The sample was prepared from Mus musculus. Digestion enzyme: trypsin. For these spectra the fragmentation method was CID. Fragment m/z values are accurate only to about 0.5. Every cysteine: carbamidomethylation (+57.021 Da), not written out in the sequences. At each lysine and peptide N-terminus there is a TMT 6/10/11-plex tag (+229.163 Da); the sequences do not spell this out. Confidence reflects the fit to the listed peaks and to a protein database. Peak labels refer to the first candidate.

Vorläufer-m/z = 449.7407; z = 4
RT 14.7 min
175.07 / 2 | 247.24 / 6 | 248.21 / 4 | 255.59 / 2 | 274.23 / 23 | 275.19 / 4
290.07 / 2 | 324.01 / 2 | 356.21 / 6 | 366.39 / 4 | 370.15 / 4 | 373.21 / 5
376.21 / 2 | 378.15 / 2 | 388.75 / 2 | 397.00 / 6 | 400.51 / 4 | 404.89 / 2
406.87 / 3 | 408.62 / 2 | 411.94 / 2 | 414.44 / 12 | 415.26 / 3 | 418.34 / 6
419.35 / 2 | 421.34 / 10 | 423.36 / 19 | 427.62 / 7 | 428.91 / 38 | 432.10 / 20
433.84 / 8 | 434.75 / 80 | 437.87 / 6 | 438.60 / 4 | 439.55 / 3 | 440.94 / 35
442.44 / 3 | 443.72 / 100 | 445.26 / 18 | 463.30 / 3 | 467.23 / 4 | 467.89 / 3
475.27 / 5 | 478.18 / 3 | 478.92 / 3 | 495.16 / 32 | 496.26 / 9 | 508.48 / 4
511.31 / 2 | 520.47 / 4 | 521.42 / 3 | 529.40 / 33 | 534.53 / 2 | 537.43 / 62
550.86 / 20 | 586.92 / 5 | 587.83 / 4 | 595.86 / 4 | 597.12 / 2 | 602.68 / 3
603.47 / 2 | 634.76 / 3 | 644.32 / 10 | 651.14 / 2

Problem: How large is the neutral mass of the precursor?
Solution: The expression (m/z − 1.00728) × 4 evaluates to 1794.934 Da.

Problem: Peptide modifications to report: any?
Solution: None.

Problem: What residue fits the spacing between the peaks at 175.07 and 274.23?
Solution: gap=99.16; residue=valine (V); residue mass=99.07

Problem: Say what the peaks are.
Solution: 175.07 y1 | 274.23 y2 | 373.21 y3 | 529.40 y10^2 | 434.75 y12^3 | 495.16 b2 | 644.32 b10^2 | 445.26 p-H2O^4 | 496.26 b2 13C

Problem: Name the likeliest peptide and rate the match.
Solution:
1) QHPFTGSTSNHVVR | 99%

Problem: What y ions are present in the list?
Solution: y1, y2, y3, y10 and y12.